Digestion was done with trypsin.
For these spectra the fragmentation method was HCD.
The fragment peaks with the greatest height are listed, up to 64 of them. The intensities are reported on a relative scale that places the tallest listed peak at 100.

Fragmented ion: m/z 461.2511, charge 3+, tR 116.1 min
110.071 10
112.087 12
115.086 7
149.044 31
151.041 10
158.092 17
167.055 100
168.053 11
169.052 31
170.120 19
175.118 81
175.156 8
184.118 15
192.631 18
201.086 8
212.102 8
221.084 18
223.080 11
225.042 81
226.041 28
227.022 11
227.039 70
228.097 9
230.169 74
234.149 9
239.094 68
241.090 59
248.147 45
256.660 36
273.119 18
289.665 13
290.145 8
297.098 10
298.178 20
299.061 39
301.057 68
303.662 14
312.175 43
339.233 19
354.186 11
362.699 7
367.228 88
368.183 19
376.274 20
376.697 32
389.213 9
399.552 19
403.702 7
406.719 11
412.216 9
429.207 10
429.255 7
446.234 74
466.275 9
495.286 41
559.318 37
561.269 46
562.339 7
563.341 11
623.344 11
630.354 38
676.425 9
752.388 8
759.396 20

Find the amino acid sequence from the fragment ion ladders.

For precursor m/z 461.2511 and charge 3+: neutral mass 1380.731 Da.

y series from the C-terminal end, starting value H2O + H+ (19.018):
y1 175.118: +156.100 = R
y2 290.145: +115.027 = D
y3 389.213: +99.068 = V
y4 446.234: +57.021 = G
y5 559.318: +113.084 = L/I
y6 630.354: +71.036 = A
y7 759.396: +129.042 = E
From the last y ion up to MH+: 622.34 = an open gap

The b ions, taken from the N-terminus, build up from a proton (1.007):
b1 367.228: +366.221 = H with the terminal +229.16
b2 495.286: +128.058 = Q
b3 623.344: +128.058 = Q
b4 752.388: +129.044 = E

The matching sequence is [+229.1629]-HQQEALGVDR, which has a calculated mass of 1380.731 Da. The masses do not tell L from I, so that choice is not read from the ladders.

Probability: 0.99
Peaks accounted for: 175.118 y1; 290.145 y2; 389.213 y3; 446.234 y4; 559.318 y5; 630.354 y6; 759.396 y7; 367.228 b1; 184.118 b1^2; 495.286 b2; 248.147 b2^2; 623.344 b3; 312.175 b3^2; 752.388 b4; 376.697 b4^2; 412.216 b5^2; 158.092 y1-NH3; 273.119 y2-NH3; 429.207 y4-NH3; 303.662 b3-NH3^2; 368.183 b4-NH3^2; 403.702 b5-NH3^2; 339.233 a1; 110.071 H immonium; 112.087 R-NH3 immonium; 230.169 whole tag